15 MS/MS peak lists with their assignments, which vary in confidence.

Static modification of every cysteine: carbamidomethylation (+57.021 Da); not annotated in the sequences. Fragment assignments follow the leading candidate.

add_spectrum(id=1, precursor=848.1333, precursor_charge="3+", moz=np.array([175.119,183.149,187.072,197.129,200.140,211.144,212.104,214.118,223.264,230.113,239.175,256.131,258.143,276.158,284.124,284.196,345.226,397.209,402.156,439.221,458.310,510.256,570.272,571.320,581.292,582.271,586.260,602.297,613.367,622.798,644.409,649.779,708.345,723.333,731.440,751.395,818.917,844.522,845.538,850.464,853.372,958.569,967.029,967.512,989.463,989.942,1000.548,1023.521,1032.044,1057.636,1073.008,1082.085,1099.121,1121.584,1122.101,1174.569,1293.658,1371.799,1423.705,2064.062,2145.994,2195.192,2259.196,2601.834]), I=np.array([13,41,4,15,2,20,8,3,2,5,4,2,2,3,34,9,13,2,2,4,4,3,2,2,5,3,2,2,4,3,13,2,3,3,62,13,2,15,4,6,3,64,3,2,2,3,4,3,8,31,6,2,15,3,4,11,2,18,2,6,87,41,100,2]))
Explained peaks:
175.119: y1
183.149: int(IP-CO)
197.129: int(PV)
211.144: int(IP)
214.118: int(VN)
258.143: int(GSI)
284.196: b3
345.226: y3
458.310: y4
644.409: y6
731.440: y7
844.522: y8
958.569: y9
1023.521: y20-NH3^2
1032.044: y20^2
1057.636: y10
1121.584: y22-NH3^2
1371.799: y14
2195.192: y22-CH4SO
2259.196: y22
Peptide candidates:
1. AVIPVMM(+15.99)NGNKGGSIVNISSVLGIR: 0.45
2. AVIPVM(+15.99)MNGNKGGSIVNISSVLGIR: 0.45
The site of the modification is ambiguous.
Precursor neutral mass: 2541.378 Da

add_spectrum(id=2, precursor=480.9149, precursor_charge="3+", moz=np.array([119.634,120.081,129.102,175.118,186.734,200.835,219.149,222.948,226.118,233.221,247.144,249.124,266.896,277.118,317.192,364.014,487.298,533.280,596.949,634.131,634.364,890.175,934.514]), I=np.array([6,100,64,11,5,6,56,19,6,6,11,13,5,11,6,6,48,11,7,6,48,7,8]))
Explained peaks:
120.081: immonium F
175.118: y1
219.149: a2
247.144: b2
249.124: int(FE-CO)
277.118: int(FE)
317.192: y3
487.298: y5
533.280: y10^2
634.364: y6
934.514: y9
Peptide candidates:
1. VFEMGDKFAVAAR: 0.99
PTMs: none
Molecular formula: C65H101N17O18S
Precursor mass error: -0.2 ppm
Precursor neutral mass: 1439.723 Da

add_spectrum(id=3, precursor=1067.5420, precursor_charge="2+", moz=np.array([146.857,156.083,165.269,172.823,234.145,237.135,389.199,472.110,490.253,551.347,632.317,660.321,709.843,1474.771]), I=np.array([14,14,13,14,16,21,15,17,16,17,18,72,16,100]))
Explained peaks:
234.145: y2
237.135: b2
660.321: b6
1474.771: y13
Peptide candidates:
1. VHGQTHPSLTTEEIEQLSK: 0.60
Precursor neutral mass: 2133.069 Da

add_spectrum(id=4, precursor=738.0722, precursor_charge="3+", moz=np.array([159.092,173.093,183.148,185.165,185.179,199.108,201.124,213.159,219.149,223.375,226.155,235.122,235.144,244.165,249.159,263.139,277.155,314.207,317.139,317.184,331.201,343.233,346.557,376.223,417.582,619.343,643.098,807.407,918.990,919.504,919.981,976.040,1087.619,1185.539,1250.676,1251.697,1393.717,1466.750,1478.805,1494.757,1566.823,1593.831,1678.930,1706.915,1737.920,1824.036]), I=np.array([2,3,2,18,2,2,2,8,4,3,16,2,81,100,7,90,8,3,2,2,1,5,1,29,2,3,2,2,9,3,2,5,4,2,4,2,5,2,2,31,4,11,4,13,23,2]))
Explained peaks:
173.093: int(TA)
185.165: int(LV-CO)
201.124: int(VT)
213.159: int(LV)
226.155: y2-H2O
235.144: a2
244.165: y2
249.159: int(YL-CO)
263.139: b2
277.155: int(YL)
314.207: int(LVT)
343.233: y3
376.223: b3
918.990: y16^2
1087.619: y9
1250.676: y10
1478.805: y12
1737.920: y15
Peptide candidates:
1. VYLVTASDLYSYRQPLVPK: 0.90
PTMs: none
Molecular formula: C104H162N24O29
Precursor mass error: +0.4 ppm
Precursor neutral mass: 2211.195 Da

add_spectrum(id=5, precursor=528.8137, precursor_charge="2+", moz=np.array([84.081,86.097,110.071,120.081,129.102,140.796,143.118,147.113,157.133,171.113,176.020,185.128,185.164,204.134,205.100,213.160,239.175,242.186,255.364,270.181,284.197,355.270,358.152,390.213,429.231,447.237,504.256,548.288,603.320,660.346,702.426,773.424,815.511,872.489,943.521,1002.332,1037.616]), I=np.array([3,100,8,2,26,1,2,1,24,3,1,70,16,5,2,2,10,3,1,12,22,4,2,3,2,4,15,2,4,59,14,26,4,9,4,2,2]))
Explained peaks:
84.081: immonium K-NH3
86.097: immonium L/I
129.102: y1-H2O
143.118: int(AV-CO)
147.113: y1
157.133: a2
171.113: int(AV)
185.128: b2
185.164: int(VI-CO)
204.134: y2
213.160: int(VI)
270.181: int(VIG)
284.197: b3
358.152: int(GGWG)
390.213: y3
447.237: y4
504.256: y5
603.320: y6
660.346: y7
773.424: y8
872.489: y9
943.521: y10
Peptide candidates:
1. IAVIGVGGWGK: 0.99
PTMs: none
Molecular formula: C50H81N13O12
Precursor mass error: +0.1 ppm
Precursor neutral mass: 1055.613 Da

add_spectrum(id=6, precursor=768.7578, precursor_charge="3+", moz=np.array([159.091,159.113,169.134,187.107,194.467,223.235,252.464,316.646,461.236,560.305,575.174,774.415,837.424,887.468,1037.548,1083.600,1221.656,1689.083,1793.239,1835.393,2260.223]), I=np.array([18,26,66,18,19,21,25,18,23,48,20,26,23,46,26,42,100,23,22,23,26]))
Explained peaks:
461.236: y4
560.305: y5
837.424: b7
887.468: y8
1037.548: b9
1083.600: y10
1221.656: b11
Peptide candidates:
1. (-17.03)-QNTLFIHVTLAPVLDVVGEQK: 0.90
PTMs: cyclisation to pyroglutamate on the N-terminus
Molecular formula: C106H170N26O31
Precursor mass error: -0.4 ppm
Precursor neutral mass: 2303.252 Da

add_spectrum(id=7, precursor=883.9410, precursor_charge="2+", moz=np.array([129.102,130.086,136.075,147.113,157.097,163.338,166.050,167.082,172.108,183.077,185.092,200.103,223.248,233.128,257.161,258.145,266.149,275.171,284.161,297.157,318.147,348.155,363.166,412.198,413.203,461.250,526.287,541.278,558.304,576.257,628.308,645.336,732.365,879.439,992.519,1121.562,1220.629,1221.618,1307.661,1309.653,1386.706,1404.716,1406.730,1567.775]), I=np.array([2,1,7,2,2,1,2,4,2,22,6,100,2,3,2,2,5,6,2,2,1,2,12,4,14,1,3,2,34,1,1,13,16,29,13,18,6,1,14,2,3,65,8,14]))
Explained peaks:
129.102: y1-H2O
130.086: y1-NH3
136.075: immonium Y
147.113: y1
157.097: int(PS-CO)
167.082: int(PS-H2O)
172.108: a2
183.077: b2-NH3
185.092: int(PS)
200.103: b2
257.161: y2-H2O
258.145: y2-NH3
266.149: int(PSV-H2O)
275.171: y2
284.161: int(PSV)
348.155: int(YPS)
363.166: b3
412.198: int(PWQ)
413.203: int(PSVE)
461.250: y3
526.287: int(PSVEI)
541.278: y4-NH3
558.304: y4
628.308: b6-H2O
645.336: y5
732.365: y6
879.439: y7
992.519: y8
1121.562: y9
1220.629: y10
1307.661: y11
1386.706: y12-H2O
1404.716: y12
1567.775: y13
Peptide candidates:
1. AQYPSVEIFSSPWQK: 0.99
PTMs: none
Molecular formula: C83H119N19O24
Precursor mass error: -0.1 ppm
Precursor neutral mass: 1765.867 Da

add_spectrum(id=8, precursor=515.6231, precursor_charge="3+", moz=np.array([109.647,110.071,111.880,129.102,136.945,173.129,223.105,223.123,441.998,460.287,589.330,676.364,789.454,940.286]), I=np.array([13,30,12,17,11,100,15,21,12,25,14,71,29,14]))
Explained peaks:
110.071: immonium H
173.129: a2
460.287: y4
589.330: y5
676.364: y6
789.454: y7
Peptide candidates:
1. TVHIHPALSEVVSR: 0.90
PTMs: none
Molecular formula: C68H113N21O20
Precursor mass error: +0.3 ppm
Precursor neutral mass: 1543.847 Da

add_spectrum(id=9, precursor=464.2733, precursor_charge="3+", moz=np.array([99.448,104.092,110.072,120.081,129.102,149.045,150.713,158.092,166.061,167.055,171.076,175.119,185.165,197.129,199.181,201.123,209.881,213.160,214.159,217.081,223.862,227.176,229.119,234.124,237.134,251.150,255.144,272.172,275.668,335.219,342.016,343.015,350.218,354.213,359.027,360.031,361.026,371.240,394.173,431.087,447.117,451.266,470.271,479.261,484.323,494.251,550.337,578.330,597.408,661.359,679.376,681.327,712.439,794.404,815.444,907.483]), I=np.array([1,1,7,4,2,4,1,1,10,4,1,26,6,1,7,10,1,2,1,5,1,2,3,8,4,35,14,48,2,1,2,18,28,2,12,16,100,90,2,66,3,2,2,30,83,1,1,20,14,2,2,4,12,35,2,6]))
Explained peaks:
110.072: immonium H
158.092: y1-NH3
175.119: y1
185.165: int(IV-CO)
197.129: int(VP)
199.181: int(LI-CO)
201.123: int(VT)
213.160: int(IV)
217.081: int(TD)
227.176: int(LI)
229.119: int(VE)
237.134: int(HV)
251.150: b2
255.144: y2-NH3
272.172: y2
350.218: b3
354.213: y3-NH3
371.240: y3
451.266: a4
479.261: b4
484.323: y4
550.337: a5
578.330: b5
597.408: y5
679.376: b6
712.439: y6
794.404: b7
907.483: b8
Peptide candidates:
1. IHVEVTDLIVPR: 0.99
PTMs: none
Molecular formula: C63H107N17O18
Precursor mass error: +0.1 ppm
Precursor neutral mass: 1389.798 Da

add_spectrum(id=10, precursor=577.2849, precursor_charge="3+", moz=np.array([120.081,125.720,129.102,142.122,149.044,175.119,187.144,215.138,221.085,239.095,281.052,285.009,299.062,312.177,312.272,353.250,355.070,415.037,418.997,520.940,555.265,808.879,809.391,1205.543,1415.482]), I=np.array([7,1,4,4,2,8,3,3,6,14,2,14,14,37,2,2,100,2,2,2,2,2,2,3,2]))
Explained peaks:
120.081: immonium F
175.119: y1
187.144: a2
215.138: b2
312.177: y2
555.265: y5
808.879: y13^2
Peptide candidates:
1. LTEYDRHFLAGDHR: 0.90
PTMs: none
Molecular formula: C76H112N24O23
Precursor mass error: -0.2 ppm
Precursor neutral mass: 1728.833 Da

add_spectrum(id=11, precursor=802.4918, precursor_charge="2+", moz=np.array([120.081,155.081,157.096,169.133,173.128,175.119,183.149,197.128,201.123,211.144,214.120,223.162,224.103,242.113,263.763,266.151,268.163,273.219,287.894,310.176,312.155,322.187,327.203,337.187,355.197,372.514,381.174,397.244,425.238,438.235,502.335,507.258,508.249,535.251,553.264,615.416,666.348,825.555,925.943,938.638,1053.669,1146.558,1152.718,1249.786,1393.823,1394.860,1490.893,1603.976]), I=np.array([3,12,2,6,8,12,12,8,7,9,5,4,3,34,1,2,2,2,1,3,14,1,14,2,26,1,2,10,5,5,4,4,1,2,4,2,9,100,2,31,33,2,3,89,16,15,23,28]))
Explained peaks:
155.081: int(PG)
169.133: int(PV-CO)
175.119: y1
183.149: a2
197.128: int(PV)
211.144: b2
224.103: int(PGS-H2O)
242.113: int(PGS)
268.163: b3
312.155: int(PVD)
327.203: a4
337.187: b4-H2O
355.197: b4
425.238: int(PVDI)
438.235: int(PGSPV)
502.335: y4
553.264: int(PGSPVD)
615.416: y5
666.348: b7
825.555: y7
938.638: y8
1053.669: y9
1249.786: y11
1490.893: y14
1603.976: precursor
Peptide candidates:
1. IPGSPVDIPLITLIR: 0.99
PTMs: none
Molecular formula: C75H130N18O20
Precursor mass error: -1.1 ppm
Precursor neutral mass: 1602.969 Da

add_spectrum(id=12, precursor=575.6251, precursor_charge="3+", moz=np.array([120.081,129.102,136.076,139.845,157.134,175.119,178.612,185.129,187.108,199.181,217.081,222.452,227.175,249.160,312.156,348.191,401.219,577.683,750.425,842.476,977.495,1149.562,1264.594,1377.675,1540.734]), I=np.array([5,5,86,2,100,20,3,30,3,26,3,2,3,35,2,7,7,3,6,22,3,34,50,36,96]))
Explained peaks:
120.081: immonium F
136.076: immonium Y
157.134: a2
175.119: y1
185.129: b2
217.081: int(DT)
348.191: b3
401.219: y3
1149.562: y9
1264.594: y10
1377.675: y11
1540.734: y12
Peptide candidates:
1. AIYIDTENTFRPER: 0.90
PTMs: none
Molecular formula: C76H117N21O25
Precursor mass error: +0.3 ppm
Precursor neutral mass: 1723.853 Da

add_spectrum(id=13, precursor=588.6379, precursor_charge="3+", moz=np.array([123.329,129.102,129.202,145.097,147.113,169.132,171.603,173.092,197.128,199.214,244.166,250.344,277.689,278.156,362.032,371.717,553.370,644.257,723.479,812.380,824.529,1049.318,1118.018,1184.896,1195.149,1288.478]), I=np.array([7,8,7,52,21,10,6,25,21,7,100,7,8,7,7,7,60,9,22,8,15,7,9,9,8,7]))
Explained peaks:
129.102: y1-H2O
145.097: a2
147.113: y1
169.132: int(PV-CO)
173.092: b2
197.128: int(PV)
244.166: y2
553.370: y5
644.257: b7-H2O
723.479: y7
824.529: y8
Peptide candidates:
1. TASNSNSMFTGLPVIPK: 0.90
PTMs: none
Molecular formula: C77H126N20O25S
Precursor mass error: -0.3 ppm
Precursor neutral mass: 1762.892 Da

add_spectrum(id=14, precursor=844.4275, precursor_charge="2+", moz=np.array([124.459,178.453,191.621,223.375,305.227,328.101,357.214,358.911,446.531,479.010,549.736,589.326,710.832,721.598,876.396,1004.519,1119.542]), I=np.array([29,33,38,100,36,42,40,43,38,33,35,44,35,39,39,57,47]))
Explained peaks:
357.214: int(LDK)
589.326: y5
876.396: y8
1004.519: y9
1119.542: y10
Peptide candidates:
1. AAAEILDKGDDAELTR: 0.90
PTMs: none
Molecular formula: C70H118N20O28
Precursor mass error: -1.2 ppm
Precursor neutral mass: 1686.840 Da

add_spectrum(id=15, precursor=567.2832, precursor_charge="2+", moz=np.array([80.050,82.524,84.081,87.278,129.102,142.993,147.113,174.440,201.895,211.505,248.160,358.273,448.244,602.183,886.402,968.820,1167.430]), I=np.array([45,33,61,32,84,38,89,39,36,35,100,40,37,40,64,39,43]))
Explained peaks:
84.081: immonium K-NH3
129.102: y1-H2O
147.113: y1
248.160: y2
886.402: b7
Peptide candidates:
1. RWADLEDTK: 0.90
PTMs: none
Molecular formula: C49H76N14O17
Precursor mass error: +0.5 ppm
Precursor neutral mass: 1132.552 Da

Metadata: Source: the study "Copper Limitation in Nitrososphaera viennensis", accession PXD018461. Sample species: Nitrososphaera viennensis EN76. Protease used: trypsin. Run on Q Exactive Plus. Fragment peaks have been charge-reduced to 1+ wherever their charge could be determined.